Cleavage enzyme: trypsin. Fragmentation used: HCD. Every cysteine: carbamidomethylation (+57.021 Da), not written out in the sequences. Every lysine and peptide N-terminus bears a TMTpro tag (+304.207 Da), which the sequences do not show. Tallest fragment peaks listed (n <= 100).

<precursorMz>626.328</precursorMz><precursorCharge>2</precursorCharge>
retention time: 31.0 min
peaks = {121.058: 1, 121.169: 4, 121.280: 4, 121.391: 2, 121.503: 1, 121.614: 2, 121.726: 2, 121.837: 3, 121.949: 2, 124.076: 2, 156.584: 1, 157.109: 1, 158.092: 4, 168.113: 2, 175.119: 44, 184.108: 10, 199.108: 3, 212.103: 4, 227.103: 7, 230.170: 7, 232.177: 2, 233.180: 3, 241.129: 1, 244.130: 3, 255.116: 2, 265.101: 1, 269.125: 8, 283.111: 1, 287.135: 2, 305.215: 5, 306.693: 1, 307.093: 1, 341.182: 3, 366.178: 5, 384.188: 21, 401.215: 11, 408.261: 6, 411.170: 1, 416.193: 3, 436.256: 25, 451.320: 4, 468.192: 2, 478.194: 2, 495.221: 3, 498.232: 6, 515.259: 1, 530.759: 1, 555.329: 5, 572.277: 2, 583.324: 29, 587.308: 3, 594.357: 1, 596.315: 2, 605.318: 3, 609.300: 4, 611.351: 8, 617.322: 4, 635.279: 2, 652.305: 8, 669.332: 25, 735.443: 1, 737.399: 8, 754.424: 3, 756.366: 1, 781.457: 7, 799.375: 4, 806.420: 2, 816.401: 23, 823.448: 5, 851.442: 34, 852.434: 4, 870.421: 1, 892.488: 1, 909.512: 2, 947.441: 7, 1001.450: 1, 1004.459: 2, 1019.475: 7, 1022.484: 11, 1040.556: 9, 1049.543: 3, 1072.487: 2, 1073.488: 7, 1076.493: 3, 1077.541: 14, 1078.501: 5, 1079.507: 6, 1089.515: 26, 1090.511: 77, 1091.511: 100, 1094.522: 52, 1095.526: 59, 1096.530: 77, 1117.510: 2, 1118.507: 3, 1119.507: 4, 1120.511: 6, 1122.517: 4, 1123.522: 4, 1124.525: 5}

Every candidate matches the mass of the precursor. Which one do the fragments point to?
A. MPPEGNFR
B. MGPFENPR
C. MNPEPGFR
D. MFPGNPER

MFPGNPER, option D. Matches (b and y ions) = 4 for A, 6 for B, 4 for C and 11 for D.

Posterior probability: 99%
Matched peaks: 157.109 is y1-H2O, 158.092 is y1-NH3, 175.119 is y1, 269.125 is int PGN, 287.135 is y2-NH3, 305.215 is tag ion, 366.178 is int PGNP, 384.188 is y3-NH3, 401.215 is y3, 408.261 is a1, 416.193 is int FPGN, 436.256 is b1, 495.221 is int PGNPE, 498.232 is y4-NH3, 515.259 is y4, 555.329 is a2, 572.277 is y5, 583.324 is b2, 617.322 is parent-H2O++, 652.305 is y6-NH3, 669.332 is y6, 737.399 is b4, 799.375 is y7-NH3, 816.401 is y7, 823.448 is a5, 851.442 is b5, 1049.543 is a7, 1077.541 is b7